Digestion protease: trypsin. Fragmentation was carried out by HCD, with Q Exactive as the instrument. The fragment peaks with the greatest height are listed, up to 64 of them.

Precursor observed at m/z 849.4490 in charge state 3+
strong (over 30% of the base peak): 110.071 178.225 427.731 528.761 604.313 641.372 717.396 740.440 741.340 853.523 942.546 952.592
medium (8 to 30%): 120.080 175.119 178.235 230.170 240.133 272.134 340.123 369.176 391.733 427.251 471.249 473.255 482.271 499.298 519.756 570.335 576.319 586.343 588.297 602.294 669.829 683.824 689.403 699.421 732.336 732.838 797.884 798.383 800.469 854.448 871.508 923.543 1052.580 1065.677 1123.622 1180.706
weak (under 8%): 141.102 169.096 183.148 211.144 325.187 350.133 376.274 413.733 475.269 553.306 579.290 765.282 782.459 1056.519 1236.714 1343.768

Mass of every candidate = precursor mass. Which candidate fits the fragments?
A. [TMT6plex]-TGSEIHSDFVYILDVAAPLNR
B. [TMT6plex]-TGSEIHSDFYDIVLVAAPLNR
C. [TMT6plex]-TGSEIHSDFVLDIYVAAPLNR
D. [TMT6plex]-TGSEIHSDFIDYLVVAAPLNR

[TMT6plex]-TGSEIHSDFYDIVLVAAPLNR (B). Looking at matched b and y ions, we get 15 for A, 22 for B, 15 for C and 17 for D.

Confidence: 90%
Fragment annotation: y1+ +R 175.119, y4+ +PLN 499.298, y5+ +A 570.335, y6+ +A 641.372, y7+ +V 740.440, y8+ +L 853.523, y9+ +V 952.592, y10+ +I 1065.677, y11+ +D 1180.706, y12+ +Y 1343.768, b3+ +[TMT6plex]-TGS 475.269, b4+ +E 604.313, b5+ +I 717.396, b6+ +H 854.448, b6++ 427.731, b7++ +S 471.249, b8+ +D 1056.519, b8++ 528.761, b9++ +F 602.294, b10++ +Y 683.824, b11++ +D 741.340, b12++ +I 797.884, y2-NH3+ 272.134, y4-NH3+ 482.271, y5-NH3+ 553.306, b8-H2O++ 519.756, b11-H2O++ 732.336, a4+ 576.319, a5+ 689.403, AP-CO internal 141.102, AP internal 169.096, PL-CO internal 183.148, PL internal 211.144, AAP internal 240.133, PLN internal 325.187, HSD internal 340.123, SDF internal 350.133, immonium H 110.071, immonium F 120.080, intact tag 230.170, b11-H2O++ 13C 732.838, b12++ 13C 798.383